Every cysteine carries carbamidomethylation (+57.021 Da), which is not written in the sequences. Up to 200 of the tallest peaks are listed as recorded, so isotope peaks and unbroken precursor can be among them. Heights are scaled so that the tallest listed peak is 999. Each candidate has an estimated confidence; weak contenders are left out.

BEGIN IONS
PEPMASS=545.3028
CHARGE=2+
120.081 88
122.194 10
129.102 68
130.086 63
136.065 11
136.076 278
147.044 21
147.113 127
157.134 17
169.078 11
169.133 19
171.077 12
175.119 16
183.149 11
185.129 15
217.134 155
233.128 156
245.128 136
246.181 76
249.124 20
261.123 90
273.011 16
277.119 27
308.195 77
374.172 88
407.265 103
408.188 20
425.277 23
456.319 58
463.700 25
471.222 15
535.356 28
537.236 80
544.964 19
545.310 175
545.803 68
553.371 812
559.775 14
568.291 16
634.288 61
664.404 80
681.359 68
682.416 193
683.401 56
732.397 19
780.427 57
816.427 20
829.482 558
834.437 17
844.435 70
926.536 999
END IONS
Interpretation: YPFEPPLVK (very strong, 99%)
Precursor mass error: +0.4 ppm | Share of listed intensity explained: 85% | Cleavages seen: 7 of 8 | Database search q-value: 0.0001 | Precursor neutral mass: 1088.591 Da | Order not fixed by the main ion series: P6-L7
Identified fragments: Imm-F = 120.081, y1-H2O = 129.102, y1-NH3 = 130.086, Imm-Y = 136.076, y1 = 147.113, internal PF-CO = 217.134, a2 = 233.128, internal PF = 245.128, y2 = 246.181, internal FE-CO = 249.124, b2 = 261.123, internal FE = 277.119, internal PPL = 308.195, internal PFE = 374.172, internal PPLV = 407.265, b3 = 408.188, y4 = 456.319, internal PFEP = 471.222, b4 = 537.236, y5 = 553.371, b5 = 634.288, y6-H2O = 664.404, internal PFEPPL = 681.359, y6 = 682.416, y7 = 829.482, y8 = 926.536

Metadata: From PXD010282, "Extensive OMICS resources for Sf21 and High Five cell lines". Species in the dataset: Spodoptera frugiperda and Trichoplusia ni. The sample: strain: High Five; material: cells; extract: tryptic peptides, high pH reversed-phase prefractionated; method: MaxQuant Andromeda peak list, HCD FTMS. For digestion, trypsin was used. Charge deconvolution was applied to those fragments whose charge was readable.